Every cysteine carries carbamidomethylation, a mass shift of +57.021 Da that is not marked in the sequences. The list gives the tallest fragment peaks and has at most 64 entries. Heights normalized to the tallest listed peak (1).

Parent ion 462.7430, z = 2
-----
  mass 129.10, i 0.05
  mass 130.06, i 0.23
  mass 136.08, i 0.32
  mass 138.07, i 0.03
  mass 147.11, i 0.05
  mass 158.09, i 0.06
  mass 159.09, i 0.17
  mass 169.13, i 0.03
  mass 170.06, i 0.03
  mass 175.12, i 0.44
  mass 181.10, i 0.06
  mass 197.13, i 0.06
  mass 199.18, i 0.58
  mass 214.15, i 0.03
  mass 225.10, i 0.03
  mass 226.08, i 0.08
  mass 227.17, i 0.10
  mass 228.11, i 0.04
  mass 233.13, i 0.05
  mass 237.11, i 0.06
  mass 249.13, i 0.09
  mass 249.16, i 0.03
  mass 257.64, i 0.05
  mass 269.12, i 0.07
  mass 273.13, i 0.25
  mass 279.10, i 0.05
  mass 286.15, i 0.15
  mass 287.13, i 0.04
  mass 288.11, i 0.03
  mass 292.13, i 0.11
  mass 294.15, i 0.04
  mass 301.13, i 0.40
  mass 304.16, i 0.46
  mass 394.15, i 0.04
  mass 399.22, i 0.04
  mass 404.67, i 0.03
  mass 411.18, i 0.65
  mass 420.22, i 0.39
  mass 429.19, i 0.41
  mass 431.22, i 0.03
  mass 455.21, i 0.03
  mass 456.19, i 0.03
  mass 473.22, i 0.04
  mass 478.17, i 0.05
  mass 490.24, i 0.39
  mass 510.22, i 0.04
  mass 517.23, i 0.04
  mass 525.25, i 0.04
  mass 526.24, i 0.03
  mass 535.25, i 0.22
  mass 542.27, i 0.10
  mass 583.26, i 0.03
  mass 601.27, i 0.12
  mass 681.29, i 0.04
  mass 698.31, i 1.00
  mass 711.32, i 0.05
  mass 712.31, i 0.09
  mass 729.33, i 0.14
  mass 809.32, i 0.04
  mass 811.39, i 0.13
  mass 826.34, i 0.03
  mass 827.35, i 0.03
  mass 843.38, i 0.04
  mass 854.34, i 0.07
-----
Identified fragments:
175.12,y_1 +R
420.22,y_4 +ASS
535.25,y_5 +D
698.31,y_6 +Y
811.39,y_7 +I
227.17,b_2 +LI
158.09,y_1-NH3
681.29,y_6-NH3
199.18,a_2
136.08,Imm-Y
Top candidate: LIYDASSR
Reliability: 99%
Modified residues: none
Calculated mass: 923.4712 Da
Matched intensity: 38%
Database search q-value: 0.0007
From protein: Immunoglobulin kappa variable 3D-20 (IGKV3D-20, A0A0C4DH25)
Position in protein: 68-75
Neutral mass: 923.471 Da
Termini: one end was not made by the enzyme
Residues the ladder does not order: A5-S7

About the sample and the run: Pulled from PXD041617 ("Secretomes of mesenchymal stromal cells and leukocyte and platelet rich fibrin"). The sample comes from Homo sapiens. The protease here was trypsin. Setup: LTQ Orbitrap Elite, HCD.